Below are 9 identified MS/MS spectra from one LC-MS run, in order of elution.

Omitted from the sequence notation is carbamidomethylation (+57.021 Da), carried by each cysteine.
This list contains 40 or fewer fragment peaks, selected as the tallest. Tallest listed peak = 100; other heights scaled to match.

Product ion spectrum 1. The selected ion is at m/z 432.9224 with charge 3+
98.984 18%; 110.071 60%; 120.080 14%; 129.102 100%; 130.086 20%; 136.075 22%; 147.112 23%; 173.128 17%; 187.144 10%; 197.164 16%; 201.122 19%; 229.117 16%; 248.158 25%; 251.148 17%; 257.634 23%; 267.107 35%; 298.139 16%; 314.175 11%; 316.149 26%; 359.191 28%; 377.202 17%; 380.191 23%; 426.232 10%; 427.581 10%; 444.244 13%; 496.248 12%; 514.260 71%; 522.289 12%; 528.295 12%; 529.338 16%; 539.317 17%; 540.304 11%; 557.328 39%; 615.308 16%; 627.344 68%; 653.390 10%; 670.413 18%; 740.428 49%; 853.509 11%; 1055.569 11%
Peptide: KLDSIILHETK
Estimated probability: 0.99
Share of listed intensity explained: 85% | Bonds covered: 8 of 10 | Neutral mass: 1295.745 Da
Peak labels: 110.071 Imm-H, 129.102 y1-H2O, 130.086 y1-NH3, 147.112 y1, 173.128 internal SI-CO, 201.122 internal SI, 229.117 internal LD, 248.158 y2, 251.148 internal LH, 257.634 y4^2+, 267.107 internal HE, 298.139 internal LDS-H2O, 314.175 y5^2+, 316.149 internal LDS, 359.191 y3-H2O, 377.202 y3, 380.191 internal LHE, 426.232 b4-H2O, 444.244 b4, 496.248 y4-H2O, 514.260 y4, 539.317 b5-H2O, 540.304 b5-NH3, 557.328 b5, 627.344 y5, 653.390 b6-NH3, 670.413 b6, 740.428 y6, 853.509 y7, 1055.569 y9

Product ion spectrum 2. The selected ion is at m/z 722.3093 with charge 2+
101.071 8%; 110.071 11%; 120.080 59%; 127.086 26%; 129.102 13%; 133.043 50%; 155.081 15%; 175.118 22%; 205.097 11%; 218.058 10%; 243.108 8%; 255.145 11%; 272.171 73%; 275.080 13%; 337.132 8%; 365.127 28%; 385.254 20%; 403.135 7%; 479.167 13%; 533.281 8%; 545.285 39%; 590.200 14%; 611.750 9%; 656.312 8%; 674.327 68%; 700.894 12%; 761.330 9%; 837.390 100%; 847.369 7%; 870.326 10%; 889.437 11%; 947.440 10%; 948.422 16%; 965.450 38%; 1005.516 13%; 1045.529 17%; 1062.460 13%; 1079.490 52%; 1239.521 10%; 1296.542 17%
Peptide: FGCNQYECLPR
Estimated probability: 0.99
Share of listed intensity explained: 83% | Bonds covered: 10 of 10 | Neutral mass: 1442.604 Da
Peak labels: 101.071 Imm-Q, 120.080 Imm-F, 133.043 Imm-C(cam), 175.118 y1, 205.097 b2, 218.058 internal GC, 243.108 internal NQ, 255.145 y2-NH3, 272.171 y2, 275.080 internal CN, 337.132 a3, 365.127 b3, 385.254 y3, 403.135 internal CNQ, 479.167 b4, 545.285 y4, 590.200 b5-NH3, 611.750 y9-NH3^2+, 656.312 y5-H2O, 674.327 y5, 837.390 y6, 947.440 y7-H2O, 948.422 y7-NH3, 965.450 y7, 1062.460 y8-NH3, 1079.490 y8, 1239.521 y9, 1296.542 y10

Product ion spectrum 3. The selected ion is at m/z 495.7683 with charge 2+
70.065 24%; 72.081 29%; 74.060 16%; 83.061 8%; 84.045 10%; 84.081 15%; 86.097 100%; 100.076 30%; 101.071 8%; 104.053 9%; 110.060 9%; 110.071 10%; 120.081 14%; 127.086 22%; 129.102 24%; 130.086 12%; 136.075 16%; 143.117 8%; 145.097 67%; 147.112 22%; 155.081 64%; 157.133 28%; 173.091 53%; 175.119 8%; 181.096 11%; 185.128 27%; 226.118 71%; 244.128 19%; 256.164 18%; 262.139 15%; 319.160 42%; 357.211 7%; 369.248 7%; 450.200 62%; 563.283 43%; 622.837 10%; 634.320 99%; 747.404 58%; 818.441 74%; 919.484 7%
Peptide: ATALAIMGDK
Estimated probability: 0.99
Share of listed intensity explained: 82% | Bonds covered: 9 of 9 | Neutral mass: 989.522 Da
Peak labels: 74.060 Imm-T, 84.081 Imm-K-NH3, 86.097 Imm-L/I, 104.053 Imm-M, 129.102 y1-H2O, 130.086 y1-NH3, 145.097 a2, 147.112 y1, 155.081 b2-H2O, 157.133 internal AL-CO, 173.091 b2, 185.128 internal AL, 226.118 b3-H2O, 244.128 b3, 256.164 internal ALA, 262.139 y2, 319.160 y3, 357.211 b4, 369.248 internal ALAI, 450.200 y4, 563.283 y5, 634.320 y6, 747.404 y7, 818.441 y8, 919.484 y9

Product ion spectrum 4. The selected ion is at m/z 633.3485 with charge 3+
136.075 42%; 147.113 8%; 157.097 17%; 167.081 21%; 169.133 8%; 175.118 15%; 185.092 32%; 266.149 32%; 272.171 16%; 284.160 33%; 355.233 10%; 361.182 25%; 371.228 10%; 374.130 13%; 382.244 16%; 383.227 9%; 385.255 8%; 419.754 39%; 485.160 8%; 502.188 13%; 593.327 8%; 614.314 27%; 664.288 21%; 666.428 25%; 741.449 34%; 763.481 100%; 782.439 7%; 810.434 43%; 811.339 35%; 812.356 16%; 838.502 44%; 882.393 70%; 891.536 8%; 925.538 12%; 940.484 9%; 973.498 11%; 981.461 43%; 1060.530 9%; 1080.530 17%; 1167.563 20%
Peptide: KLEEGGPVYSPPVEVAVK
Estimated probability: 0.90
Share of listed intensity explained: 32% | Bonds covered: 7 of 17 | Neutral mass: 1897.024 Da
Peak labels: 136.075 Imm-Y, 147.113 y1, 371.228 b3, 419.754 y8^2+, 593.327 internal PPVEVA, 614.314 b6, 741.449 y7, 782.439 a8, 810.434 b8, 838.502 y8, 925.538 y9, 973.498 b9, 1060.530 b10

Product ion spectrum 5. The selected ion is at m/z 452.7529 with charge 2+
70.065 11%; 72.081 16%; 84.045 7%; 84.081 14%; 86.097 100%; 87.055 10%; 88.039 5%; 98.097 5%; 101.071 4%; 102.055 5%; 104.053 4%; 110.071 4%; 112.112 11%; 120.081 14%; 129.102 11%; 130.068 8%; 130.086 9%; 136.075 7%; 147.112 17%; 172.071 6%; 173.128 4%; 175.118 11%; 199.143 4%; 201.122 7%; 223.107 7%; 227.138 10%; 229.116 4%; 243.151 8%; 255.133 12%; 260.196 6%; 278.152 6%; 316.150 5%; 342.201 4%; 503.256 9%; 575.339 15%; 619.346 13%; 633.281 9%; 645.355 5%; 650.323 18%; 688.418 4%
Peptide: ESISDILK
Estimated probability: 0.98
Share of listed intensity explained: 47% | Bonds covered: 4 of 7 | Neutral mass: 903.491 Da
Peak labels: 84.045 Imm-E-H2O, 84.081 Imm-K-NH3, 86.097 Imm-L/I, 88.039 Imm-D, 102.055 a1, 129.102 y1-H2O, 130.086 y1-NH3, 147.112 y1, 260.196 y2, 316.150 internal ISD, 342.201 internal DIL, 575.339 y5, 688.418 y6

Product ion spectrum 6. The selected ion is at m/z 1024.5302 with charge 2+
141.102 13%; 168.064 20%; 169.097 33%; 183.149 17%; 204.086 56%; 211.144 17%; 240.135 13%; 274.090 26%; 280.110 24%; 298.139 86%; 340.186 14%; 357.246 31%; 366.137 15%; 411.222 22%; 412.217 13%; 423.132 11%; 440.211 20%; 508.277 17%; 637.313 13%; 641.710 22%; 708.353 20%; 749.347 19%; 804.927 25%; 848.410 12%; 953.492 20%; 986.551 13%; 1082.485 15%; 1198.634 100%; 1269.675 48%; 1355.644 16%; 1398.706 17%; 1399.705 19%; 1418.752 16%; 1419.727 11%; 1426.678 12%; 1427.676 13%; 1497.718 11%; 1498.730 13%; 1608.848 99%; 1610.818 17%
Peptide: AAPAEPLEAPDSTAAEGLPLK
Estimated probability: 0.90
Share of listed intensity explained: 56% | Bonds covered: 8 of 20 | Neutral mass: 2047.046 Da
Peak labels: 240.135 b3, 298.139 internal PAE, 340.186 internal EPL, 357.246 y3, 411.222 internal AEPL, 412.217 a5, 440.211 b5, 508.277 internal PAEPL, 804.927 y16^2+, 953.492 y19^2+, 986.551 y10, 1198.634 y12, 1269.675 y13, 1398.706 y14, 1399.705 y14 isotope, 1608.848 y16

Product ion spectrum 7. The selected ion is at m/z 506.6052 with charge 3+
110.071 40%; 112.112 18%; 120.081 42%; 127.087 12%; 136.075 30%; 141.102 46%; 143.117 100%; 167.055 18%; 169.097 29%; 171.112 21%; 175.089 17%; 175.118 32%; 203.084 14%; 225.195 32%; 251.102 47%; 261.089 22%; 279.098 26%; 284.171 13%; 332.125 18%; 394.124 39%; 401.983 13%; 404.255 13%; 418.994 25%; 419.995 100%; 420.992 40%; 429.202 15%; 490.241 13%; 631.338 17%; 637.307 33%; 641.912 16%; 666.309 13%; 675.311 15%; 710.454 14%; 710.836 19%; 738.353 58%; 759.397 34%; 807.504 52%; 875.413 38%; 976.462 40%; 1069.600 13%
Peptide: GIDYDFPSLILHK
Estimated probability: 0.90
Share of listed intensity explained: 34% | Bonds covered: 5 of 12 | Neutral mass: 1516.794 Da
Peak labels: 110.071 Imm-H, 120.081 Imm-F, 136.075 Imm-Y, 143.117 a2, 171.112 b2, 284.171 y2, 394.124 internal DYD, 404.255 y7^2+, 710.454 y6, 759.397 prec^2+, 807.504 y7, 1069.600 y9

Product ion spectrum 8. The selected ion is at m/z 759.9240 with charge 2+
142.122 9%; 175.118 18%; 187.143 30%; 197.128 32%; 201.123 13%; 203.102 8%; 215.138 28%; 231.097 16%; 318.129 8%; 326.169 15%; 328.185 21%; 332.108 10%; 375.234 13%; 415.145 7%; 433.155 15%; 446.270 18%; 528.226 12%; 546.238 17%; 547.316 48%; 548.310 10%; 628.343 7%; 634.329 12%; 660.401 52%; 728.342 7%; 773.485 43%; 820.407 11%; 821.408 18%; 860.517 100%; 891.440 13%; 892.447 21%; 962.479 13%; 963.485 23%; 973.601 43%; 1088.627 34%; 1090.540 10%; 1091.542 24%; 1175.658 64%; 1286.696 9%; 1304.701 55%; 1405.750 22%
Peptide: ITESDLSLLTASIR
Estimated probability: 0.99
Share of listed intensity explained: 78% | Bonds covered: 12 of 13 | Neutral mass: 1517.833 Da
Peak labels: 175.118 y1, 187.143 a2, 197.128 b2-H2O, 201.123 internal LS, 203.102 internal TE-CO, 215.138 b2, 231.097 internal TE, 318.129 internal TES, 326.169 b3-H2O, 332.108 internal ESD, 375.234 y3, 433.155 internal TESD, 446.270 y4, 528.226 b5-H2O, 546.238 b5, 547.316 y5, 660.401 y6, 728.342 b7-H2O, 773.485 y7, 860.517 y8, 973.601 y9, 1088.627 y10, 1175.658 y11, 1286.696 y12-H2O, 1304.701 y12, 1405.750 y13

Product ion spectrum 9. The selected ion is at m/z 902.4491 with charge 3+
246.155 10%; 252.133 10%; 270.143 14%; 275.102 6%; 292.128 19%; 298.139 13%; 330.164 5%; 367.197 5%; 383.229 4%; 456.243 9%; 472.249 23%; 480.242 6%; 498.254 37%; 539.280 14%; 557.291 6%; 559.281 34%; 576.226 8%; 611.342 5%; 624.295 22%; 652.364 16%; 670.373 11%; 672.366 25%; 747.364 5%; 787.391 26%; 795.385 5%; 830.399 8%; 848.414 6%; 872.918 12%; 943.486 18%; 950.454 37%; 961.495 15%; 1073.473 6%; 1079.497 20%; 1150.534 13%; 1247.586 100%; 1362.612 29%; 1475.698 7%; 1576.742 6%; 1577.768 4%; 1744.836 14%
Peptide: YQPSSLATLPATLDPAEYDISPEAR
Estimated probability: 0.99
Share of listed intensity explained: 89% | Bonds covered: 16 of 24 | Neutral mass: 2704.325 Da
Peak labels: 246.155 y2, 252.133 internal PAT-H2O, 270.143 internal PAT, 275.102 b2-NH3, 292.128 b2, 298.139 internal PAE, 330.164 internal TLD, 383.229 internal ATLP, 456.243 internal PSSLA, 472.249 y4, 498.254 internal PATLD, 557.291 internal PSSLAT, 559.281 y5, 576.226 internal PAEYD, 624.295 y11^2+, 672.366 y6, 747.364 b7, 787.391 y7, 830.399 b8-H2O, 848.414 b8, 872.918 y16^2+, 943.486 b9-H2O, 950.454 y8, 961.495 b9, 1079.497 y9, 1150.534 y10, 1247.586 y11, 1362.612 y12, 1475.698 y13, 1576.742 y14, 1744.836 y16

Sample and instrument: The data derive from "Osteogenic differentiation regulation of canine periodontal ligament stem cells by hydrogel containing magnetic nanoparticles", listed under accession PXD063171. The material is from Canis lupus lupus. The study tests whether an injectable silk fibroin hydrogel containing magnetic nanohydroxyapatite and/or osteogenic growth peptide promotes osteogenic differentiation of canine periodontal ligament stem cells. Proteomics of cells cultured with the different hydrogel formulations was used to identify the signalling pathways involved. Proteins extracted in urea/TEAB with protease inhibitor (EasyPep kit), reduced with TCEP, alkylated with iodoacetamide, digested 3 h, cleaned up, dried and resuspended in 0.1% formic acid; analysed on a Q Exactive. Sample conditions: material: periodontal ligament stem cells. For digestion, trypsin was used. Data acquired on Q Exactive.